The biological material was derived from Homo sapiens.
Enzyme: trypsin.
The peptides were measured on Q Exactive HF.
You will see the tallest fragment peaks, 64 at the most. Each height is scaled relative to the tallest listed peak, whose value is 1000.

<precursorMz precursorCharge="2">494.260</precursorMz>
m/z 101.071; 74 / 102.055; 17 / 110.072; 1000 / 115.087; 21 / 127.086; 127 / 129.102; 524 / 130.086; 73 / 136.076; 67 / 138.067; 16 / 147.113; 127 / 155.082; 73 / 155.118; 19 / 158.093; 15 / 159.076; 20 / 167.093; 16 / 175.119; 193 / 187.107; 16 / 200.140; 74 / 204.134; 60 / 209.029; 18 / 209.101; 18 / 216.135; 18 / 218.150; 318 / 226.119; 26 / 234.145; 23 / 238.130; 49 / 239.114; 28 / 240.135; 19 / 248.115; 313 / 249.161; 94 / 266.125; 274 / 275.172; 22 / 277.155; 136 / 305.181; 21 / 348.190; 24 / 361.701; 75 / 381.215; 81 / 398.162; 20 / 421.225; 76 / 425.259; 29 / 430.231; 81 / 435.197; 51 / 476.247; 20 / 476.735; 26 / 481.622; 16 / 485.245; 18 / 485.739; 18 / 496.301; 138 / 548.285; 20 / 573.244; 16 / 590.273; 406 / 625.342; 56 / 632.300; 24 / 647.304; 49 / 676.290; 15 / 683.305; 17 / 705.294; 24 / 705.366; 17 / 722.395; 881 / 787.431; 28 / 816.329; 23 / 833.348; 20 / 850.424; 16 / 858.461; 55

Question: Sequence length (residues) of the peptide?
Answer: 9 amino acid residues.

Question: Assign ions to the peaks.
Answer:
| m/z | ion |
|---|---|
| 175.119 | y1 +R |
| 425.259 | y3 +HL |
| 496.301 | y4 +A |
| 625.342 | y5 +E |
| 722.395 | y6 +P |
| 361.701 | y6^2+ |
| 430.231 | y7^2+ +H |
| 266.125 | b3 +GAH |
| 158.093 | y1-NH3 |
| 705.366 | y6-NH3 |
| 421.225 | y7-H2O^2+ |
| 248.115 | b3-H2O |
| 101.071 | a2 |
| 238.130 | a3 |
| 435.197 | internal AHPE |
| 548.285 | internal PEAHL |
| 102.055 | immonium E |
| 110.072 | immonium H |

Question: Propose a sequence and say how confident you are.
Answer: GAHPEAHLR (firm)

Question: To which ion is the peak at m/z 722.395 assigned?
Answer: You are looking at y6 at m/z 722.395, which corresponds to the last 6 residues (PEAHLR), charge 1+.

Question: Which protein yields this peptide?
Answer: N-acetylglucosamine-6-phosphate deacetylase (AMDHD2, Q9Y303), residues 153 to 161.

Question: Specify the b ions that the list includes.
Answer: b3.

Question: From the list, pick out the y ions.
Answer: y1, y3, y4, y5, y6 and y7.